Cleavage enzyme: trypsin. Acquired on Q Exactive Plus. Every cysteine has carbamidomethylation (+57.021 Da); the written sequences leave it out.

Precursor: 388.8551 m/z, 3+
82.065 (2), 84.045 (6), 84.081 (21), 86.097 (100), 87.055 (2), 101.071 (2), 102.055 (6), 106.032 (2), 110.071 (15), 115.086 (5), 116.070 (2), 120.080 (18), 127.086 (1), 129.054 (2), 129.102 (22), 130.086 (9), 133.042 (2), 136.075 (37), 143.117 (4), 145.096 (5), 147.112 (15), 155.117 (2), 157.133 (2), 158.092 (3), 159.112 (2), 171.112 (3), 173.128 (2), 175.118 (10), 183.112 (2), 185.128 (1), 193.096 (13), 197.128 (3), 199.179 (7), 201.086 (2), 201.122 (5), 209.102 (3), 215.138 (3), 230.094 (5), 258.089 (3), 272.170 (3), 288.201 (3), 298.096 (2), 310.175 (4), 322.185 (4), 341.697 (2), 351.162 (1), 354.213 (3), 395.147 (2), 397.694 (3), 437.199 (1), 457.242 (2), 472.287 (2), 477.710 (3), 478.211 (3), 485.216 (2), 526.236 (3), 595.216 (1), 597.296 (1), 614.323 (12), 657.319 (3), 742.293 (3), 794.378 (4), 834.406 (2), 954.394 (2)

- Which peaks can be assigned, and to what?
  84.045,E-H2O immonium
84.081,K-NH3 immonium
86.097,L/I immonium
102.055,E immonium
110.071,H immonium
120.080,F immonium
129.102,y1-H2O
130.086,y1-NH3
133.042,C(cam) immonium
136.075,Y immonium
147.112,y1
201.086,internal AE
209.102,internal HA
230.094,internal PC-CO
258.089,internal PC
298.096,internal CH
310.175,y2
351.162,y8^3+
395.147,internal PCH
397.694,y6^2+
457.242,y3
477.710,y7^2+
478.211,y7^2+ isotope
485.216,internal HAEF
526.236,y8^2+
657.319,y5
742.293,internal PCHAEF
794.378,y6

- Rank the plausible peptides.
  LPCHAEFYK (99%)